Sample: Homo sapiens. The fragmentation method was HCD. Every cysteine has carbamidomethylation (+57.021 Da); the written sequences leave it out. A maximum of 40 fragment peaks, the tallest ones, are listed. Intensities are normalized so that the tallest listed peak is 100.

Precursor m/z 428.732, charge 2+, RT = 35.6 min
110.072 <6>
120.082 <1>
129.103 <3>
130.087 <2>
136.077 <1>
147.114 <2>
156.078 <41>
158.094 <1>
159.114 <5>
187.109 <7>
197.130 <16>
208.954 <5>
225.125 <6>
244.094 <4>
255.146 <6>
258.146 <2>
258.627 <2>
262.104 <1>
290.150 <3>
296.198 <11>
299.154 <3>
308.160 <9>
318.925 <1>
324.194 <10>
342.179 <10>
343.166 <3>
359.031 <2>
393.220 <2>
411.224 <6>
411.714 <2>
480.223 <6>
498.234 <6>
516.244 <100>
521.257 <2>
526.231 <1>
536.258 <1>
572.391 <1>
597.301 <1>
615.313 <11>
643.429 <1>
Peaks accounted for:
ion	m/z
y1+	156.078
y2+	255.146
y3+	342.179
y5+	516.244
y5++	258.627
y6+	615.313
y6++	308.160
y5-H2O+	498.234
y6-H2O+	597.301
y6-H2O++	299.154
b2-NH3+	225.125
b3-NH3+	324.194
b4-NH3+	411.224
VS-CO internal	159.114
VS internal	187.109
SSS-H2O internal	244.094
SSS internal	262.104
immonium H	110.072
Sequence: QLVSSSVH (prob. 0.99)
Calculated mass: 855.4450 Da | Cleavages seen: 5 of 7 | Source protein: Cdc42 effector protein 4 (CDC42EP4, Q9H3Q1) | Location: 6-13 | Organism: Homo sapiens | Stretches of unproven order: Q1-L2